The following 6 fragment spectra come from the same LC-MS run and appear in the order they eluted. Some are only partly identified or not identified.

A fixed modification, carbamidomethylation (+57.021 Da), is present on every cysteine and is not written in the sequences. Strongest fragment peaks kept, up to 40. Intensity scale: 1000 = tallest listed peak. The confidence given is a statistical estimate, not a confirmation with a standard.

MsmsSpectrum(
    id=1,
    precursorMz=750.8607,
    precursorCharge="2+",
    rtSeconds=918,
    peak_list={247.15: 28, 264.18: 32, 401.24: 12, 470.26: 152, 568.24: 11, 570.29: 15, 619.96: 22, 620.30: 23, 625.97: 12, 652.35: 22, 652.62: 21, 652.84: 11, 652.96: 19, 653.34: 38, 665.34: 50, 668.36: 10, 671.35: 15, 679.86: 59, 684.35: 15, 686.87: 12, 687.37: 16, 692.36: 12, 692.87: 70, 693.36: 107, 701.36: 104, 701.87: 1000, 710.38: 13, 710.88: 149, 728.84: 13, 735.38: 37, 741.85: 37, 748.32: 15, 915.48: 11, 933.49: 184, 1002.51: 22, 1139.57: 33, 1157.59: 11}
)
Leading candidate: TR[Label:13C(6)]HS[Phospho]PTPQQSNR[Label:13C(6)]
Probability correct: 85%
Other possibilities: none close
Peak assignments:
247.15 → b2-NH3
264.18 → b2
401.24 → b3
470.26 → b4-H3PO4
568.24 → b4
570.29 → y10-H3PO4++
668.36 → b6-H3PO4
701.87 → p-H3PO4++
735.38 → y6
741.85 → p-H2O++
748.32 → b6-H2O
915.48 → y8-H2O
933.49 → y8
1002.51 → y9-H3PO4
1139.57 → y10-H3PO4

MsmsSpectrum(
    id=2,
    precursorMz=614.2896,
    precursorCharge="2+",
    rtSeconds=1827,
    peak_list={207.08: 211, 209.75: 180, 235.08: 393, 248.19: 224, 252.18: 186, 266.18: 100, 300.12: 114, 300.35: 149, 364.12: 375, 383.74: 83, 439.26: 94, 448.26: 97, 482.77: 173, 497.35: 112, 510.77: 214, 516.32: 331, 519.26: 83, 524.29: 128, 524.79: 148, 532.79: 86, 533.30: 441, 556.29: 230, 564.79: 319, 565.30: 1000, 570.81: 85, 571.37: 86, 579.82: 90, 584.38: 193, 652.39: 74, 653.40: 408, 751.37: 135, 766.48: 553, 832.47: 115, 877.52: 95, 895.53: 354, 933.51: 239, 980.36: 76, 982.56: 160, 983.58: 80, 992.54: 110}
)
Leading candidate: M[Oxidation]SELS[Phospho]SSR[Label:13C(6)]PK[Label:2H(4)]
Probability correct: 95%
Other possibilities: none close
Peak assignments:
207.08 → a2
235.08 → b2
248.19 → y2
300.12 → b3-CH4SO
364.12 → b3
383.74 → y7-H3PO4++
448.26 → y8-H3PO4++
497.35 → y4
565.30 → p-H3PO4++
584.38 → y5
653.40 → y6-H3PO4
751.37 → y6
766.48 → y7-H3PO4
895.53 → y8-H3PO4
982.56 → y9-H3PO4

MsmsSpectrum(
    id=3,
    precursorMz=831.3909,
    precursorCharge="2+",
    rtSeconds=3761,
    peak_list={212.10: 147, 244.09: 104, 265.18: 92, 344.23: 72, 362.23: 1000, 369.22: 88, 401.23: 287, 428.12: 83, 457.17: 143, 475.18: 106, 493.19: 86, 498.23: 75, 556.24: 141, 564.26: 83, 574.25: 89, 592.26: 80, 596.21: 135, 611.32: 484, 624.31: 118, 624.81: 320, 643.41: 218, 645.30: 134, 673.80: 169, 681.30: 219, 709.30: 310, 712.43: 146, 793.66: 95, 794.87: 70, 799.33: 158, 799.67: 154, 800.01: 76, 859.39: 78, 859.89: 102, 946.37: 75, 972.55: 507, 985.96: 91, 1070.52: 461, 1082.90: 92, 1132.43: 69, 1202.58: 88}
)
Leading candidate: SSSSSGVPYS[Phospho]PAIPNK[Label:2H(4)]
Probability correct: 90%
Other possibilities: none close
Peak assignments:
212.10 → internal PN
244.09 → b3-H2O
265.18 → y2
344.23 → y3-H2O
362.23 → y3
428.12 → internal PYS[Phospho]
475.18 → b6-H2O
493.19 → b6
564.26 → a7
574.25 → b7-H2O
592.26 → b7
596.21 → internal PYS[Phospho]PA
643.41 → y6
709.30 → internal PYS[Phospho]PAI
712.43 → y7-H3PO4
972.55 → y9-H3PO4
1070.52 → y9

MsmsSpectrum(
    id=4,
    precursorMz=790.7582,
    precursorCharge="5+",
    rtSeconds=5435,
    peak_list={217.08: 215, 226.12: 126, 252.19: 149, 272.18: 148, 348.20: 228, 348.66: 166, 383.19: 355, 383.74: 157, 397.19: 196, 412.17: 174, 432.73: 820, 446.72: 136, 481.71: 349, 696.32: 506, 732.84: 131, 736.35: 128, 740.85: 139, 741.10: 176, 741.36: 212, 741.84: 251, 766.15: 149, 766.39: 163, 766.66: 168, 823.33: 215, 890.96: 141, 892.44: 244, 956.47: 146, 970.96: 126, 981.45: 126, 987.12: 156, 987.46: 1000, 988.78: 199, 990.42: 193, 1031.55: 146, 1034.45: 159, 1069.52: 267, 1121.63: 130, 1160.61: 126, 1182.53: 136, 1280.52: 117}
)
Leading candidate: VTR[Label:13C(6)]S[Phospho]PS[Phospho]PVPQEEHSDPEMTEEEK[Label:2H(4)]EYQMMLLTK[Label:2H(4)]
Probability correct: 70%
Other possibilities: VT[Phospho]R[Label:13C(6)]S[Phospho]PSPVPQEEHSDPEMTEEEK[Label:2H(4)]EYQMMLLTK[Label:2H(4)] (10%); VT[Phospho]R[Label:13C(6)]SPS[Phospho]PVPQEEHSDPEMTEEEK[Label:2H(4)]EYQMMLLTK[Label:2H(4)] (10%)
The doubt is over which residue is modified.
Peak assignments (best match):
252.19 → y2
348.66 → b6-H3PO4++
397.19 → b7-H3PO4++
446.72 → b8-H3PO4++
696.32 → b6-H3PO4
890.96 → y14++
892.44 → b8-H3PO4
956.47 → y15++
987.46 → y24+++
990.42 → b8
1031.55 → y8
1069.52 → y17++
1160.61 → y9

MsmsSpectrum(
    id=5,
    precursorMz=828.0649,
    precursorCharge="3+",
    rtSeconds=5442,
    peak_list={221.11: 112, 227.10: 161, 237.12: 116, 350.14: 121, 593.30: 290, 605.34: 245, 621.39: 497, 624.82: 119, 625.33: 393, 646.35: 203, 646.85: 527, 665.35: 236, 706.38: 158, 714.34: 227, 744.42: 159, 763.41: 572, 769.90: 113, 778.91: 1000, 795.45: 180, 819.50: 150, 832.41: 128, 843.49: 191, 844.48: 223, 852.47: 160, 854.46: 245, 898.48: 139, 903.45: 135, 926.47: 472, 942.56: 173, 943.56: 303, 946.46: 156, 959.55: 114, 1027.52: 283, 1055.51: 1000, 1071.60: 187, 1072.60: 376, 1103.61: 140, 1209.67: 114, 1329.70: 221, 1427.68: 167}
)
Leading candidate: R[Label:13C(6)]SDLDLGYEPEGSAS[Phospho]PTPPYLK[Label:2H(4)]
Probability correct: 80%
Other possibilities: R[Label:13C(6)]SDLDLGYEPEGS[Phospho]ASPTPPYLK[Label:2H(4)] (5%)
The doubt is over which residue is modified.
Peak assignments (best match):
227.10 → internal EP
593.30 → b5
621.39 → y5
665.35 → y13-H3PO4++
706.38 → b6
714.34 → y13++
763.41 → b7
819.50 → y7
926.47 → b8
959.55 → y9-H3PO4
1027.52 → a9
1055.51 → b9
1103.61 → y11-H3PO4
1329.70 → y13-H3PO4
1427.68 → y13

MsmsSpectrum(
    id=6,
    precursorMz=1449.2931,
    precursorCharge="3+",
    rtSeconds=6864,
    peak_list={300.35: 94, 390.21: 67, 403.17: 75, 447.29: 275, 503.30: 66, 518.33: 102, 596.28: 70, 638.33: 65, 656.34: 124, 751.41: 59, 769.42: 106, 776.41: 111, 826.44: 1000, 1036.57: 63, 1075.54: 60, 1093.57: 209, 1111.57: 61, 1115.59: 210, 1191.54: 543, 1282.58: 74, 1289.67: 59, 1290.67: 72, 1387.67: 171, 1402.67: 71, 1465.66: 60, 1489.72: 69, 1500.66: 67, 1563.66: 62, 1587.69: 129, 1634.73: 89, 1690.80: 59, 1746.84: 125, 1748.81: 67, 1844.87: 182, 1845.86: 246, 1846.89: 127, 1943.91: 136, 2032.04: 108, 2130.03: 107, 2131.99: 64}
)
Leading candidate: IECPS[Phospho]PGELDQKEPQMS[Phospho]PSVAASLSCPVPST[Phospho]PPELSQR
Probability correct: 30%
Other possibilities: IECPS[Phospho]PGELDQKEPQMS[Phospho]PSVAASLSCPVPS[Phospho]TPPELSQR (10%); IECPS[Phospho]PGELDQKEPQMSPS[Phospho]VAASLSCPVPST[Phospho]PPELSQR (5%)
The doubt is over which residue is modified.
Peak assignments (best match):
390.21 → y3
403.17 → b3
503.30 → y4
596.28 → y10++
826.44 → y7
1093.57 → y10-H3PO4
1191.54 → y10
1289.67 → y12-H3PO4
1290.67 → y12-H3PO4 isotope
1387.67 → y12
1465.66 → b13-H3PO4
1563.66 → b13
1634.73 → y14
1690.80 → b15-H3PO4

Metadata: Taxon: Homo sapiens. Conditions of this sample: strain: Jurkat (CD22BBz CAR clone) co-incubated with NALM6; material: cells; time: 15 min co-incubation; extract: phosphopeptides (TiO2 and Fe-NTA enrichment); fraction: high pH fraction 11. The peptides come from proteins digested with trypsin. For these measurements the instrument was Q Exactive HF-X and fragmentation was done by HCD.